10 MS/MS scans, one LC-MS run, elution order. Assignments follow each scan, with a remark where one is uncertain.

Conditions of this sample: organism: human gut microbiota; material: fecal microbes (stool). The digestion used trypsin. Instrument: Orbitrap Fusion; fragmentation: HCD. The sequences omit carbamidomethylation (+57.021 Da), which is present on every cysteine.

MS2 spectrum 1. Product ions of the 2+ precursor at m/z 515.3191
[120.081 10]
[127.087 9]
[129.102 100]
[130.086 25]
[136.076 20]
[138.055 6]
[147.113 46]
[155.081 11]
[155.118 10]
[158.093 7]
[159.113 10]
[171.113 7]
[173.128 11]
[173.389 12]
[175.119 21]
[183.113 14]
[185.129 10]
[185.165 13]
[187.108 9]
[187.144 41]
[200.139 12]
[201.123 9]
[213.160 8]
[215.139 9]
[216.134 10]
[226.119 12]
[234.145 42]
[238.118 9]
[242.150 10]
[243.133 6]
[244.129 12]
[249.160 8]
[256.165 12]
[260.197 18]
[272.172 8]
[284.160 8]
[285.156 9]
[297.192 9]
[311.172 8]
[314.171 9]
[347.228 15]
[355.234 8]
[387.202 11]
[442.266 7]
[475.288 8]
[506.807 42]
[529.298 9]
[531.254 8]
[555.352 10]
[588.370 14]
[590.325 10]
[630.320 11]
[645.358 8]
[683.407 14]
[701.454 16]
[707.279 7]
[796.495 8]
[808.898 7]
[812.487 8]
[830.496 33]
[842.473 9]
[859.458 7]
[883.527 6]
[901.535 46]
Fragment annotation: no ion series assigned
Possible peptides: none found

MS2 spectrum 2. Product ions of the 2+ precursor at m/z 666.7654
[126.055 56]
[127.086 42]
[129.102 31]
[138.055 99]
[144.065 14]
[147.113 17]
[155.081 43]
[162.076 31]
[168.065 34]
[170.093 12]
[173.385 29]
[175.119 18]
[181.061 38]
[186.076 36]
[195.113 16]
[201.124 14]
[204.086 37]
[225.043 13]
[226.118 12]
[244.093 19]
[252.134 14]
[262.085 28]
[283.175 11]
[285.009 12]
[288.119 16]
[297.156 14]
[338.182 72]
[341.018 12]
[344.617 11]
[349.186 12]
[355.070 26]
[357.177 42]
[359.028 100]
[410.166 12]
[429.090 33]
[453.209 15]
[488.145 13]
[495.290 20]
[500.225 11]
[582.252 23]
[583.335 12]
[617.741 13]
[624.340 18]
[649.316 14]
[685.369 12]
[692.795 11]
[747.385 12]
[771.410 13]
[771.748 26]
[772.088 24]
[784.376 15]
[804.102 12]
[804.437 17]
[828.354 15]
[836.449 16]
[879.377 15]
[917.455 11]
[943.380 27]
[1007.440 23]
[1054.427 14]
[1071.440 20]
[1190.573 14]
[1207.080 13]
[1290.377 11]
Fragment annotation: 175.119 -> y1 +R, 338.182 -> y2 +Y, 453.209 -> y3 +D, 582.252 -> y4 +E, 828.354 -> y6 +M[+15.9949]V, 943.380 -> y7 +D, 1071.440 -> y8 +Q, 262.085 -> b2 +NM[+15.9949], 879.377 -> y7-CH4SO, 1007.440 -> y8-CH4SO, 488.145 -> b4-NH3
Possible peptides:
#1 NM[+15.9949]QDM[+15.9949]VEDYR 90%

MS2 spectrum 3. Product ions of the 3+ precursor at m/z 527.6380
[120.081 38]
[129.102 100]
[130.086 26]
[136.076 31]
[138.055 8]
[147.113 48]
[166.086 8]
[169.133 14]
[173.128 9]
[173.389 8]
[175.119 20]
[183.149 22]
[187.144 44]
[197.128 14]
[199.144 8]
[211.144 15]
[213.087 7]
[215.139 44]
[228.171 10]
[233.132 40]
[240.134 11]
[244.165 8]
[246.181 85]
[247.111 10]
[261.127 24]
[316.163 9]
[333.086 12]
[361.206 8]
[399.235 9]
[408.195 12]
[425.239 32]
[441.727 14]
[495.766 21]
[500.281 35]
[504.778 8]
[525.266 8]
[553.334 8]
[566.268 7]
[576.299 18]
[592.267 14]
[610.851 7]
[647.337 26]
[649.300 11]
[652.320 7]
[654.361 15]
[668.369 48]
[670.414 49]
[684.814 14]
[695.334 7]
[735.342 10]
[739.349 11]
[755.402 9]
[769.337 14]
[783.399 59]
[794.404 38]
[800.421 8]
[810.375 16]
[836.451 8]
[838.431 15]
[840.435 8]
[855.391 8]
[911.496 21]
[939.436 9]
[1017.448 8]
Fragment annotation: 147.113 -> y1 +K, 246.181 -> y2 +V, 361.206 -> y3 +D, 670.414 -> y6 +PIV, 399.235 -> b3 +REI, 500.281 -> b4 +T, 654.361 -> b6 +PG, 783.399 -> b7 +E, 911.496 -> b8 +K, 504.778 -> b9++ +P, 610.851 -> b11++ +IV, 668.369 -> b12++ +D, 129.102 -> y1-H2O, 130.086 -> y1-NH3, 228.171 -> y2-H2O, 755.402 -> a7, 425.239 -> internal PIVD
Possible peptides:
#1 REITPGEKPIVDVK 99%

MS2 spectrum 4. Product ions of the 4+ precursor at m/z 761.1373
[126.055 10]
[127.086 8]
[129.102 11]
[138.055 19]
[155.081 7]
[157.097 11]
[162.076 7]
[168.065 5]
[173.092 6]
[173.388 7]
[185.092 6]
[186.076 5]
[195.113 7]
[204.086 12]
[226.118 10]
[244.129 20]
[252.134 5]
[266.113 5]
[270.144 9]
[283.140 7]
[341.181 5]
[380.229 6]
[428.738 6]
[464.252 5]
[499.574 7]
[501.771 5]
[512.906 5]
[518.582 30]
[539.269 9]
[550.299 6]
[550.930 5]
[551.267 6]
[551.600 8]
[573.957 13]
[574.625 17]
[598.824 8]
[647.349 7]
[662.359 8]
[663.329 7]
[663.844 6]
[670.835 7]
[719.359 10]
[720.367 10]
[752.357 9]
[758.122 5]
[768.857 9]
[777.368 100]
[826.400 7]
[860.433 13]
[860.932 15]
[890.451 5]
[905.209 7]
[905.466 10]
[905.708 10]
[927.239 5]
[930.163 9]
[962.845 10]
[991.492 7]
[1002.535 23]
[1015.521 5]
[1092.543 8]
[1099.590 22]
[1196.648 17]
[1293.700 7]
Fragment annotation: no ion series assigned
Possible peptides: no confident match

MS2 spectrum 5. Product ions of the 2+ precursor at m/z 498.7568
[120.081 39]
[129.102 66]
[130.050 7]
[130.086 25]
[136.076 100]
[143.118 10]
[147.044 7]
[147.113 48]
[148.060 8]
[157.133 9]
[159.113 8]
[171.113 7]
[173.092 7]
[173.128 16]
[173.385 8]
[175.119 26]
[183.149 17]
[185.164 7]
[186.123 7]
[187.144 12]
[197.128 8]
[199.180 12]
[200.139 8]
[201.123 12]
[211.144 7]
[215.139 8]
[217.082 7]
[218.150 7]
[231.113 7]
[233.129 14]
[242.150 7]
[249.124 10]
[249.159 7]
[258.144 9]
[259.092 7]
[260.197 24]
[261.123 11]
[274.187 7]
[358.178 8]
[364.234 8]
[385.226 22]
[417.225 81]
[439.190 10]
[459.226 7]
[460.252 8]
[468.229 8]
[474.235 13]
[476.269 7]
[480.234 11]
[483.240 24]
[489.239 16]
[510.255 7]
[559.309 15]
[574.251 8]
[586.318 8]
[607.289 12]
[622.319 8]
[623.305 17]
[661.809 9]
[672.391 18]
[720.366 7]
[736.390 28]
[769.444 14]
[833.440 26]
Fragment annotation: 147.113 -> y1 +K, 260.197 -> y2 +I, 476.269 -> y4 +SE, 623.305 -> y5 +M[+15.9949], 736.390 -> y6 +L, 833.440 -> y7 +P, 417.225 -> y7++, 261.123 -> b2 +YP, 129.102 -> y1-H2O, 130.086 -> y1-NH3, 559.309 -> y5-CH4SO, 672.391 -> y6-CH4SO, 769.444 -> y7-CH4SO, 385.226 -> y7-CH4SO++, 233.129 -> a2, 358.178 -> internal PLM[+15.9949], 574.251 -> internal PLM[+15.9949]SE, 136.076 -> imm. Y
Possible peptides:
#1 YPLM[+15.9949]SEIK 45%
#2 YPLM[+15.9949]SELK 45%

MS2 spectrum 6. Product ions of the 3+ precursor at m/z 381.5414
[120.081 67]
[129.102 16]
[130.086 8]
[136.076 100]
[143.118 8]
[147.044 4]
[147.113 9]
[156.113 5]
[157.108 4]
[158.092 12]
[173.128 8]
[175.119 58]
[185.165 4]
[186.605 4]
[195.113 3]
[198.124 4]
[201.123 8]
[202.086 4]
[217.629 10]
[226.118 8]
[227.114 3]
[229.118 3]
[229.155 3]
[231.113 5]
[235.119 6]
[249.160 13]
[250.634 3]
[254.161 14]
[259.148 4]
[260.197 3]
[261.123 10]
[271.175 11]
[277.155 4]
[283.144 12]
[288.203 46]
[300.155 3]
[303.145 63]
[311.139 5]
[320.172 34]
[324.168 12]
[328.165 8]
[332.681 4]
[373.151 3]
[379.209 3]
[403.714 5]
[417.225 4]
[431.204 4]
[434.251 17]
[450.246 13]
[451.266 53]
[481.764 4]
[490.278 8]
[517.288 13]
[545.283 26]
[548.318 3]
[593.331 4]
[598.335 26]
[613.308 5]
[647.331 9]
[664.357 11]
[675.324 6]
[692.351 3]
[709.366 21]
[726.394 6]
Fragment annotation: no ion series assigned
Possible peptides: none found

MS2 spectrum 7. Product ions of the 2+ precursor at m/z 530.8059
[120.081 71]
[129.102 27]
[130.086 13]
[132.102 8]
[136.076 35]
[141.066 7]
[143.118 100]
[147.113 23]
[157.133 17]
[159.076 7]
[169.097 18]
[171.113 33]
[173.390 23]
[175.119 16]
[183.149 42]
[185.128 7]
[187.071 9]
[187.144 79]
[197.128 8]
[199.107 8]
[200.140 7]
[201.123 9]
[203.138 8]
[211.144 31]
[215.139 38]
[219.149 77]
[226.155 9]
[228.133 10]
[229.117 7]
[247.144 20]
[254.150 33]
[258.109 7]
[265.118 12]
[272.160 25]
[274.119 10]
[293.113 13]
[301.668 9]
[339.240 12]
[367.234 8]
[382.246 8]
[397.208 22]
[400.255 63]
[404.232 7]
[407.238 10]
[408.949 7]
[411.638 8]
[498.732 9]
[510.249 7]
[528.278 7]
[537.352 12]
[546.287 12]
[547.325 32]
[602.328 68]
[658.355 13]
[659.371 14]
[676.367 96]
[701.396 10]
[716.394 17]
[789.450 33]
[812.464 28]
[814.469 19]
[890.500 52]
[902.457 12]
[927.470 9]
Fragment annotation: 147.113 -> y1 +K, 400.255 -> y4 +PGV, 547.325 -> y5 +F, 676.367 -> y6 +E, 789.450 -> y7 +I, 890.500 -> y8 +T, 171.113 -> b2 +GI, 272.160 -> b3 +T, 129.102 -> y1-H2O, 130.086 -> y1-NH3, 382.246 -> y4-H2O, 658.355 -> y6-H2O, 254.150 -> b3-H2O, 367.234 -> b4-H2O, 143.118 -> a2, 187.144 -> internal IT-CO, 197.128 -> internal IT-H2O, 215.139 -> internal IT, 120.081 -> imm. F
Possible peptides:
#1 GITIEFPGVK 98%

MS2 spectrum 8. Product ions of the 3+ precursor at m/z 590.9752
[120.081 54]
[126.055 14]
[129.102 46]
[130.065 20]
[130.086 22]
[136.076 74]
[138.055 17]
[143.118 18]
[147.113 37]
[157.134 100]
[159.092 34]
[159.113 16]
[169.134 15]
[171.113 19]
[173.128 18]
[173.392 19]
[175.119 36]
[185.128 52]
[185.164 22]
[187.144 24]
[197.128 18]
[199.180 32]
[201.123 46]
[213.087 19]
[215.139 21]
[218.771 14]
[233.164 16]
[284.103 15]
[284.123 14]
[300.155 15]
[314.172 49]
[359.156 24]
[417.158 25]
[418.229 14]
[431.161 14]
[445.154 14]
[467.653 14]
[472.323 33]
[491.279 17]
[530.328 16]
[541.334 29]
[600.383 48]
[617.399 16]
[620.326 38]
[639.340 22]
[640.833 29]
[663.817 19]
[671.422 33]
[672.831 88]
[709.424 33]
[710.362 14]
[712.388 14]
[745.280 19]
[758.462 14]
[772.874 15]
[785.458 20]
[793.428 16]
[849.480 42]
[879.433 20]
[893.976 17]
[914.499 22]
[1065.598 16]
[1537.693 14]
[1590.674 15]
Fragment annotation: 175.119 -> y1 +R, 472.323 -> y4 +ALI, 600.383 -> y6 +GA, 671.422 -> y7 +A, 785.458 -> y8 +N, 914.499 -> y9 +E, 672.831 -> y13++, 185.128 -> b2 +AI, 314.172 -> b3 +E, 639.340 -> b6 +LPD, 710.362 -> b7 +A, 640.833 -> y13-CH4SO++, 663.817 -> y13-H2O++, 157.134 -> a2, 284.123 -> internal PDA, 431.161 -> internal PDAM[+15.9949]
Possible peptides:
#1 AIELPDAM[+15.9949]ENAGAALIR 99%

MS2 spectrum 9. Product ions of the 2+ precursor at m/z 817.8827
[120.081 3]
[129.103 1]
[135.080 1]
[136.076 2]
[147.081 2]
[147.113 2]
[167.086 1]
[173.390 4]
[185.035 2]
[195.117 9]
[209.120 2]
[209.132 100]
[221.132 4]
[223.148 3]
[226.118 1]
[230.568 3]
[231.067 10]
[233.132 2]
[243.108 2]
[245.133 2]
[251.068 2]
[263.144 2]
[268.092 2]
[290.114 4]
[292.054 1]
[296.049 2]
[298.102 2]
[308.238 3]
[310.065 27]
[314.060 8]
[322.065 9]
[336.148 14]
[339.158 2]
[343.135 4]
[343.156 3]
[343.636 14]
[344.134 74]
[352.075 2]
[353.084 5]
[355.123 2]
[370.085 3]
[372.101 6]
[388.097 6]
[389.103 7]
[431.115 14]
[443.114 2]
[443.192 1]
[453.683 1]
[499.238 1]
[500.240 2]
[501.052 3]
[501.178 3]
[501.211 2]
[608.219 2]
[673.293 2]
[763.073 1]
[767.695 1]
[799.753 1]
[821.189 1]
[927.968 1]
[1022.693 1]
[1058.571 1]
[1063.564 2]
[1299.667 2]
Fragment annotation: no ion series assigned
Possible peptides: none found

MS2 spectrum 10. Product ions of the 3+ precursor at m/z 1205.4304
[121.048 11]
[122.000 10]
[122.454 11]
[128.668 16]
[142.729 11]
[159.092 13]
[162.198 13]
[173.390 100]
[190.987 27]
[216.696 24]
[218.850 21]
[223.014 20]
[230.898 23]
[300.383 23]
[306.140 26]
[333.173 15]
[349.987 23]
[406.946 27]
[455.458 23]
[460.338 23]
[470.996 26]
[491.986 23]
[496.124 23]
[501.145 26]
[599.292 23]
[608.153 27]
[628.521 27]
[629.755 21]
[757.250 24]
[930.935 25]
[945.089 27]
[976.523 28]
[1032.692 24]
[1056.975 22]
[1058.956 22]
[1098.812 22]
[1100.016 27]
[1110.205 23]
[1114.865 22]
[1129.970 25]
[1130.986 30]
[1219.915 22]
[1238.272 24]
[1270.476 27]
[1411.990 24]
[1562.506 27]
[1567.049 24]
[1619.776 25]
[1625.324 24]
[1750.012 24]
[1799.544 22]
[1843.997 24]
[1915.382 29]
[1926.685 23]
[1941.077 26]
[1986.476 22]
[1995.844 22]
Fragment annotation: no ion series assigned
Possible peptides: no peptide assigned